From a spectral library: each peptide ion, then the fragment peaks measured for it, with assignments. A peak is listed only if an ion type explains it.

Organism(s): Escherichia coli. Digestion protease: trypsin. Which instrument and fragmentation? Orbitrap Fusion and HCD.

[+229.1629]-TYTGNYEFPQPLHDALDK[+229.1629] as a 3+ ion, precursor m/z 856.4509
136.08  71% <imm Y>
376.28  100% <y1>
464.26  41% <y6++>
491.31  36% <y2>
569.33  44% <y8++>
675.43  52% <y4>
766.40  42% <b5>
790.46  36% <y5>
901.47  33% <y13++>
927.52  41% <y6>
1058.50  76% <b7>
1137.65  48% <y8>
1205.57  79% <b8>
1362.76  38% <y10>
Probability correct: 99%